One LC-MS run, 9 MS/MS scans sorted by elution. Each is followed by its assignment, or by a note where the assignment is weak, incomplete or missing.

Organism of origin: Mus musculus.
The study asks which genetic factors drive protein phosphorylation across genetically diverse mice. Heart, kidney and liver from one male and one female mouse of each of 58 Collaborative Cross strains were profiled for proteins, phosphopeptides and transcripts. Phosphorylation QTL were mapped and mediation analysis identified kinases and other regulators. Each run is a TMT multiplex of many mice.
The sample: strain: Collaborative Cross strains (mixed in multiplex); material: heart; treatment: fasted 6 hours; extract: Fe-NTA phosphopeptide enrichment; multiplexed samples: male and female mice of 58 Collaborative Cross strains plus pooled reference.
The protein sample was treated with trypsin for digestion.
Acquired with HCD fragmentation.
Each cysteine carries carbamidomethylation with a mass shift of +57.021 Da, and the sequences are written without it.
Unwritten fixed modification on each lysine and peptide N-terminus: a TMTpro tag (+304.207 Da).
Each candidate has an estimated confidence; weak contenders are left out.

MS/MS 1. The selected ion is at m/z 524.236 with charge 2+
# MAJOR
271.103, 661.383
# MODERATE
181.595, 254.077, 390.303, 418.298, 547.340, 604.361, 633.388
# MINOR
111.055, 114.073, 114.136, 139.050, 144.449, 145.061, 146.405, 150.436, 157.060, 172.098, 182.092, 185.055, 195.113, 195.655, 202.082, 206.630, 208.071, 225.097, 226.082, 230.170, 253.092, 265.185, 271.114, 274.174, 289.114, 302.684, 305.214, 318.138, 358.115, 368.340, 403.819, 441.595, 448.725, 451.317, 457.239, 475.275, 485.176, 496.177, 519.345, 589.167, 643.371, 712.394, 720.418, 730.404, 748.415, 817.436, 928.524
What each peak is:
m/z 418.298: b1
m/z 547.340: b2
m/z 604.361: b3
m/z 661.383: b4
m/z 748.415: b5
m/z 202.082: y2-H3PO4
m/z 289.114: y3-H3PO4
m/z 643.371: b4-H2O
m/z 730.404: b5-H2O
m/z 817.436: b6-H3PO4
m/z 390.303: a1
m/z 519.345: a2
m/z 633.388: a4
m/z 720.418: a5
m/z 145.061: int GS
m/z 305.214: cleaved tag
Hits:
#1 IEGGSS[Phospho]N - 0.98
Cleavage: one end was not made by the enzyme

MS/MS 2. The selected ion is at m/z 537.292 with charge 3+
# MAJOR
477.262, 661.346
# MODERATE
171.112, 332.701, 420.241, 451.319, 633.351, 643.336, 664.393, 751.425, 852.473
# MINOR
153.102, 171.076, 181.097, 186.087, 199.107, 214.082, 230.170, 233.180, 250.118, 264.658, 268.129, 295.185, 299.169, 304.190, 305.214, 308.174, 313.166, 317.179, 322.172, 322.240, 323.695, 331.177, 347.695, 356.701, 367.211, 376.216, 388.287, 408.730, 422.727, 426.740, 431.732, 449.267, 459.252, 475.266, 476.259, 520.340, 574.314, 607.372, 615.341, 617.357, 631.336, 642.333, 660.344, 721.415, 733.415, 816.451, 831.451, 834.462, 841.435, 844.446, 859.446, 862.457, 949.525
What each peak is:
m/z 451.319: y1
m/z 520.340: y2
m/z 607.372: y3
m/z 304.190: y3++
m/z 664.393: y4
m/z 332.701: y4++
m/z 751.425: y5
m/z 376.216: y5++
m/z 852.473: y6
m/z 426.740: y6++
m/z 949.525: y7
m/z 475.266: y7++
m/z 420.241: b1
m/z 477.262: b2
m/z 574.314: b3
m/z 661.346: b4
m/z 859.446: b6
m/z 295.185: y3-H2O++
m/z 323.695: y4-H2O++
m/z 733.415: y5-H2O
m/z 367.211: y5-H2O++
m/z 834.462: y6-H2O
m/z 459.252: b2-H2O
m/z 643.336: b4-H2O
m/z 841.435: b6-H2O
m/z 449.267: a2
m/z 633.351: a4
m/z 831.451: a6
m/z 171.112: int PT-CO
m/z 181.097: int PT-H2O
m/z 199.107: int PT
m/z 214.082: int GSS[Dehydrated]
m/z 305.214: cleaved tag
Hits:
#1 DGPSPTSGSS[Dehydrated]K - 0.55
#2 DGPSPTSGS[Dehydrated]SK - 0.35
Protein: Ryanodine receptor 2 (Ryr2, E9Q401) | Protein positions: 2359-2369

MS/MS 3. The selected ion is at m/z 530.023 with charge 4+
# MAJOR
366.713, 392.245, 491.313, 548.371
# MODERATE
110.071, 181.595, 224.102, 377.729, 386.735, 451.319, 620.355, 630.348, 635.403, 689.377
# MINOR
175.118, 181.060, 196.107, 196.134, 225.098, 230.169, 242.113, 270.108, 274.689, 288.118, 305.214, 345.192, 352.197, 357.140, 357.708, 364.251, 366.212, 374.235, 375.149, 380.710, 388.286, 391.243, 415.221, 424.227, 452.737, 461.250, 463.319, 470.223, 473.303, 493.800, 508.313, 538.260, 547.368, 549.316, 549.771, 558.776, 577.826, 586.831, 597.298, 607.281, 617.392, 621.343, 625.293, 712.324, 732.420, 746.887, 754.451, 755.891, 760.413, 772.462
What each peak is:
m/z 451.319: y1
m/z 548.371: y2
m/z 274.689: y2++
m/z 635.403: y3
m/z 772.462: y4
m/z 386.735: y4++
m/z 493.800: y6++
m/z 586.831: y8++
m/z 630.348: y9++
m/z 392.245: b1
m/z 491.313: b2
m/z 620.355: b3
m/z 617.392: y3-H2O
m/z 754.451: y4-H2O
m/z 377.729: y4-H2O++
m/z 549.316: y7-H2O++
m/z 577.826: y8-H2O++
m/z 621.343: y9-H2O++
m/z 473.303: b2-H2O
m/z 689.377: b4-H3PO4
m/z 760.413: b5-H3PO4
m/z 364.251: a1
m/z 463.319: a2
m/z 225.098: int HS
m/z 270.108: int GET-H2O
m/z 288.118: int GET
m/z 352.197: int TLH
m/z 375.149: int SGET
m/z 110.071: imm H
m/z 305.214: cleaved tag
Hits:
#1 SVES[Phospho]ASGETLHSPK - 0.98
Protein: Alpha-2-HS-glycoprotein (Ahsg, P29699) | Protein positions: 309-322 | Cleavage: one end was not made by the enzyme

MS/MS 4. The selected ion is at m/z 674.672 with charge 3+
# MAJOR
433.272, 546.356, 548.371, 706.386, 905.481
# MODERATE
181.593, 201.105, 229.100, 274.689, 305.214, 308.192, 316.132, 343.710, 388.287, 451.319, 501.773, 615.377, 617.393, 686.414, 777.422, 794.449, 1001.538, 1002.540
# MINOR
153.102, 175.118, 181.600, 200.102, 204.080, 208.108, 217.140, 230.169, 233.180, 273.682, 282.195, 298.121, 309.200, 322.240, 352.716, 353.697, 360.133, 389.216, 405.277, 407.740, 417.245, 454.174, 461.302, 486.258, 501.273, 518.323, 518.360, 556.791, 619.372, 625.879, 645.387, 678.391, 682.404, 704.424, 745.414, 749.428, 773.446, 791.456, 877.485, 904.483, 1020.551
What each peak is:
m/z 451.319: y1
m/z 548.371: y2
m/z 274.689: y2++
m/z 433.272: b1
m/z 546.356: b2
m/z 706.386: b3
m/z 777.422: b4
m/z 905.481: b5
m/z 1002.540: b6
m/z 617.393: y3-H3PO4
m/z 309.200: y3-H3PO4++
m/z 704.424: y4-H3PO4
m/z 352.716: y4-H3PO4++
m/z 791.456: y5-H3PO4
m/z 405.277: a1
m/z 518.360: a2
m/z 678.391: a3
m/z 749.428: a4
m/z 877.485: a5
m/z 200.102: int AQ
m/z 201.105: int PM-CO
m/z 229.100: int PM
m/z 298.121: int PMS-H2O
m/z 316.132: int PMS
m/z 360.133: int CAQ
m/z 305.214: cleaved tag
Hits:
#1 QLCAQPMSSS[Phospho]PK - 0.98
Cleavage: one end was not made by the enzyme

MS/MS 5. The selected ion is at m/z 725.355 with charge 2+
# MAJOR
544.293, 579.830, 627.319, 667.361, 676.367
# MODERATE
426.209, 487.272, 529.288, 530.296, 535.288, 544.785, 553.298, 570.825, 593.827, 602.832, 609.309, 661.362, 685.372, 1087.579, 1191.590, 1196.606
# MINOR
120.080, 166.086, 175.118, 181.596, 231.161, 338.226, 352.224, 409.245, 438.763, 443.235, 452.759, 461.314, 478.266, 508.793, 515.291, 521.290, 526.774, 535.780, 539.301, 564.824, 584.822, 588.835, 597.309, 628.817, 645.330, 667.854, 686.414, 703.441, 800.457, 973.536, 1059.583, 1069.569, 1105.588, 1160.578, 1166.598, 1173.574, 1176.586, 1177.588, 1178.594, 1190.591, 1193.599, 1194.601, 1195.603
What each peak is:
m/z 166.086: y1
m/z 461.314: b1
m/z 703.441: b3
m/z 409.245: b5++
m/z 452.759: b6++
m/z 686.414: b3-NH3
m/z 800.457: b5-NH3
m/z 973.536: b7-H3PO4
m/z 487.272: b7-H3PO4++
m/z 1087.579: b8-H3PO4
m/z 544.293: b8-H3PO4++
m/z 593.827: b9-H3PO4++
m/z 676.367: precursor-H3PO4++
m/z 120.080: imm F
Hits:
#1 RIEGGSS[Phospho]NVF - 0.95
#2 RIEGGS[Phospho]SNVF - 0.05
Cleavage: one end was not made by the enzyme

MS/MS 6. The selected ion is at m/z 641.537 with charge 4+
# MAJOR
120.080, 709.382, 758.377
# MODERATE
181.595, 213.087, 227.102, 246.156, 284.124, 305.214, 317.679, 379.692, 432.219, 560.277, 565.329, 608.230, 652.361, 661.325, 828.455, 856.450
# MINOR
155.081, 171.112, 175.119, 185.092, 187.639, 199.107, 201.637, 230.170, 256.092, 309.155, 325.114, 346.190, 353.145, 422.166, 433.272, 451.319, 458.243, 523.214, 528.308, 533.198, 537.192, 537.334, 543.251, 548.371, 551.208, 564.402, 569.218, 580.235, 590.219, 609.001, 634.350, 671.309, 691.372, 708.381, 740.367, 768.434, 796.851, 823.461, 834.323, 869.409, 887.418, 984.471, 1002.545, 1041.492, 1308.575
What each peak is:
m/z 175.119: y1
m/z 246.156: y2
m/z 432.219: y4
m/z 560.277: y5
m/z 661.325: y6
m/z 758.377: y7
m/z 379.692: y7++
m/z 887.418: y8
m/z 984.471: y9
m/z 1041.492: y10
m/z 565.329: b2
m/z 652.361: b3
m/z 709.382: b4
m/z 856.450: b5
m/z 543.251: y5-NH3
m/z 740.367: y7-H2O
m/z 869.409: y8-H2O
m/z 634.350: b3-H2O
m/z 691.372: b4-H2O
m/z 537.334: a2
m/z 828.455: a5
m/z 155.081: int GP
m/z 171.112: int PT-CO
m/z 185.092: int PD-CO
m/z 199.107: int PT
m/z 213.087: int PD
m/z 227.102: int PE
m/z 284.124: int PDA
m/z 120.080: imm F
m/z 305.214: cleaved tag
Hits:
#1 PYSGFPDAS[Phospho]SEGPEPTQGEAR - 0.55
#2 PYSGFPDASS[Phospho]EGPEPTQGEAR - 0.40
Protein: Caveolae-associated protein 1 (Cavin1, O54724) | Protein positions: 12-32

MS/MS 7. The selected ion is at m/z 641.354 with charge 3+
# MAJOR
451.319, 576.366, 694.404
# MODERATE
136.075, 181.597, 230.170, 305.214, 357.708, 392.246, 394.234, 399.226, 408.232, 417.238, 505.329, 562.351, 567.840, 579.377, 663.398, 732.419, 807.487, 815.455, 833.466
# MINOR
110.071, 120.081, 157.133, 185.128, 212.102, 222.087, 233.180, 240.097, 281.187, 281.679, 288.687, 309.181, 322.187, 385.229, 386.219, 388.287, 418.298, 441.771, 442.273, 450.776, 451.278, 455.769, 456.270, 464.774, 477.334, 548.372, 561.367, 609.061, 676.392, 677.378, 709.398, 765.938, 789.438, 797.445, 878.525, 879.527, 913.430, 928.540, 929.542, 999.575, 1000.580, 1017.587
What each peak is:
m/z 451.319: y1
m/z 579.377: y2
m/z 694.404: y3
m/z 807.487: y4
m/z 878.525: y5
m/z 392.246: b1
m/z 505.329: b2
m/z 576.366: b3
m/z 663.398: b4
m/z 561.367: y2-H2O
m/z 562.351: y2-NH3
m/z 281.679: y2-NH3++
m/z 676.392: y3-H2O
m/z 677.378: y3-NH3
m/z 732.419: b5-H3PO4
m/z 833.466: b6-H3PO4
m/z 913.430: b6-H2O
m/z 1017.587: b8-H3PO4
m/z 477.334: a2
m/z 548.372: a3
m/z 157.133: int LA-CO
m/z 185.128: int LA
m/z 305.214: cleaved tag
m/z 879.527: y5 M+1
Hits:
#1 SLASS[Phospho]TLALDQK - 0.90
#2 SLASST[Phospho]LALDQK - 0.05
Protein: Muscular LMNA-interacting protein (Mlip, Q5FW52) | Protein positions: 422-433 | Cleavage: one end was not made by the enzyme

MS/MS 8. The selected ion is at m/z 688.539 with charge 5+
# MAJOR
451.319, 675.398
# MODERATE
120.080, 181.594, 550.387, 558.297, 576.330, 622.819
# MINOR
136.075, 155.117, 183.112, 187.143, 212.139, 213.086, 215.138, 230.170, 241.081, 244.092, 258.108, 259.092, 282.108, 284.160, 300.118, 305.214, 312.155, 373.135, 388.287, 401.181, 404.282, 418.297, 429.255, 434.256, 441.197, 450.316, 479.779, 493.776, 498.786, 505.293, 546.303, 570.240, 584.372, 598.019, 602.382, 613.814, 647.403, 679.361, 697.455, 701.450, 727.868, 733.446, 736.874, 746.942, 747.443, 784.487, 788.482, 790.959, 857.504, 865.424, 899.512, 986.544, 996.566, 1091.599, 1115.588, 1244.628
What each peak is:
m/z 451.319: y1
m/z 550.387: y2
m/z 697.455: y3
m/z 784.487: y4
m/z 899.512: y5
m/z 996.566: y6
m/z 498.786: y6++
m/z 434.256: b1
m/z 505.293: b2
m/z 576.330: b3
m/z 675.398: b4
m/z 788.482: b5
m/z 857.504: b6-H3PO4
m/z 986.544: b7-H3PO4
m/z 1115.588: b8-H3PO4
m/z 1244.628: b9-H3PO4
m/z 647.403: a4
m/z 187.143: int TI-CO
m/z 213.086: int PD
m/z 215.138: int TI
m/z 241.081: int EE-H2O
m/z 244.092: int DQ
m/z 258.108: int QE
m/z 259.092: int EE
m/z 282.108: int PDS-H2O
m/z 300.118: int PDS
m/z 373.135: int DQE
m/z 120.080: imm F
m/z 305.214: cleaved tag
Hits:
#1 EAAVLS[Phospho]EEELDQEVTIGDEPDSFVK selected as M+1 - 0.99
Protein: Actin cross-linking family 7 (Macf1, B1ARU4) | Protein positions: 2963-2987

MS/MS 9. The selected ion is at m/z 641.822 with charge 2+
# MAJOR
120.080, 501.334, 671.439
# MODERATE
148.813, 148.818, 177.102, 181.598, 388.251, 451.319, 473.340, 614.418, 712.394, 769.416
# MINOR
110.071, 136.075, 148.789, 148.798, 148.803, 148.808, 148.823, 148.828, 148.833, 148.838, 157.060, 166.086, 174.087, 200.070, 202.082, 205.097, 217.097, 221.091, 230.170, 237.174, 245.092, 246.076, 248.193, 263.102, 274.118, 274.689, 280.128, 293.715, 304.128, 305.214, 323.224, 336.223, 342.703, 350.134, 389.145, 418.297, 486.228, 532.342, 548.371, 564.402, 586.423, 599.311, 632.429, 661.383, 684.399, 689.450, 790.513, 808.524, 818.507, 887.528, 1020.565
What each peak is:
m/z 166.086: y1
m/z 280.128: y2
m/z 486.228: b1
m/z 599.311: b2
m/z 712.394: b3
m/z 769.416: b4
m/z 263.102: y2-NH3
m/z 350.134: y3-NH3
m/z 501.334: b2-H3PO4
m/z 614.418: b3-H3PO4
m/z 671.439: b4-H3PO4
m/z 818.507: b5-H3PO4
m/z 684.399: a3
m/z 174.087: int SN-CO
m/z 177.102: int GF-CO
m/z 202.082: int SN
m/z 205.097: int GF
m/z 120.080: imm F
m/z 305.214: cleaved tag
Hits:
#1 T[Phospho]IIGFSNF - 0.99
Protein: NHS-like protein 2 (Nhsl2, B1AXH1) | Protein positions: 284-291 | Cleavage: one end was not made by the enzyme